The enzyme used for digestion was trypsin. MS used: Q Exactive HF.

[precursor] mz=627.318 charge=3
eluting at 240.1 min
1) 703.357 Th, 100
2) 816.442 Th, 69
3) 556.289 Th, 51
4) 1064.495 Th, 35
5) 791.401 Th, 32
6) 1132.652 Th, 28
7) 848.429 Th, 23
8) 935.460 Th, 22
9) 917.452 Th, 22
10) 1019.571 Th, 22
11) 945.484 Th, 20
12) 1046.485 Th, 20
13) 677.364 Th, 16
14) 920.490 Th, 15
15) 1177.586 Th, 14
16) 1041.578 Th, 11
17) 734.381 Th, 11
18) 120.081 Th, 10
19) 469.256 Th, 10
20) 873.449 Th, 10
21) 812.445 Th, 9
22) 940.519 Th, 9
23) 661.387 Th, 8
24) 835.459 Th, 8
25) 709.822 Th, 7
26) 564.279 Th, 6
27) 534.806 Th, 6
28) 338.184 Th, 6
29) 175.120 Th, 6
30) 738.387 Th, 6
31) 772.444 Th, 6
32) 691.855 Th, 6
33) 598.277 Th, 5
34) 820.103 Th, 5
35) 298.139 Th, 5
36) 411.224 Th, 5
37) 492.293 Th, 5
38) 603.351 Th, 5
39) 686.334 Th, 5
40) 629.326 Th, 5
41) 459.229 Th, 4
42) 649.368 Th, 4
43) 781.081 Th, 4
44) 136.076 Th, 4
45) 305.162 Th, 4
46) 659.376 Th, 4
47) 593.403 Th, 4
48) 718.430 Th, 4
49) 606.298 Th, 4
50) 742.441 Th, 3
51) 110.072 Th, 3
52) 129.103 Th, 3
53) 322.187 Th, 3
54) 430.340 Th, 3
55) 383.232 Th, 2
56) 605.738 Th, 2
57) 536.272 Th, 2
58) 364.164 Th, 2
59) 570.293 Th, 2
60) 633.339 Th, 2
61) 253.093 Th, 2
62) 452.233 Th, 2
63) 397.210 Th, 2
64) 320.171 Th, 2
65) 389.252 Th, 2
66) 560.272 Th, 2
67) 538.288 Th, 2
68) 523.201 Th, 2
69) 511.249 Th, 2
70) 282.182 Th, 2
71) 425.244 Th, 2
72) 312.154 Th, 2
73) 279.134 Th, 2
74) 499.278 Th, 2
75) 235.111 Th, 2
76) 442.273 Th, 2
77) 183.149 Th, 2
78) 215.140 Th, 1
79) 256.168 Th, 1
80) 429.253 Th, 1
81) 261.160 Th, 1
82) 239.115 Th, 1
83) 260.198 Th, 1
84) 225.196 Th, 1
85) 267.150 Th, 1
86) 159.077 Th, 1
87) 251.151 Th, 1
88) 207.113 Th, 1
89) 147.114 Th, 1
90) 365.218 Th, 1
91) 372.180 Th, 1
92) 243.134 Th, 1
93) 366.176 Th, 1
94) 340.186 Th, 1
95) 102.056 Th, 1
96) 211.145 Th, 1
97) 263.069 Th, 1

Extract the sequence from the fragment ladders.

The precursor's neutral mass is 1878.932 Da, given m/z 627.318 and charge 3+.

y series read C-terminus first; origin at water plus a proton (19.018):
y1 175.120: +156.102 = R
y2 322.187: +147.067 = F
y3 469.256: +147.069 = F
y4 556.289: +87.033 = S
y5 703.357: +147.068 = F
y6 816.442: +113.085 = L/I
y7 945.484: +129.042 = E
Whole peptide (MH+) minus the last y ion: 934.46 = unidentified residues

b series from the N-terminal end, starting value H+ (1.007):
b(n) 338.184: +337.177 = unidentified residues
b(n) 564.279: +226.095 = a gap (could be E + P, in either order)
b(n) 677.364: +113.085 = L/I
b(n) 734.381: +57.017 = G
b(n) 848.429: +114.048 = N
b(n) 935.460: +87.031 = S
b(n) 1064.495: +129.035 = E
b(n) 1177.586: +113.091 = L/I

Sequence with mass gaps: {337.177}{226.095}LGNSELFSFFR. L stands for leucine or isoleucine, which have the same mass.

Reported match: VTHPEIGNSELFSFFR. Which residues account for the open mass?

337.177: VTH, 337.175 by calculation
226.095: PE, 226.095 by calculation
Calculated mass 1878.926 Da; observed 1878.932 Da.

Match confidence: firm
Fragment annotation: immonium E = 102.06 | immonium H = 110.07 | immonium F = 120.08 | y1 = 175.12 | internal-EI-28 = 215.14 | internal-TH = 239.12 | internal-EI = 243.13 | internal-LF = 261.16 | y2-17 = 305.16 | b3-18 = 320.17 | y2 = 322.19 | b3 = 338.18 | internal-PEI = 340.19 | internal-HPE = 364.16 | internal-PEIG = 397.21 | y3-17 = 452.23 | b9-18(2+) = 459.23 | y3 = 469.26 | internal-PEIGN = 511.25 | y4 = 556.29 | b5 = 564.28 | a6 = 649.37 | b6 = 677.36 | y5-17 = 686.33 | y5 = 703.36 | b7 = 734.38 | y6 = 816.44 | b8 = 848.43 | b9-18 = 917.45 | b9 = 935.46 | y7 = 945.48 | b10-18 = 1046.49 | b10 = 1064.50 | b11 = 1177.59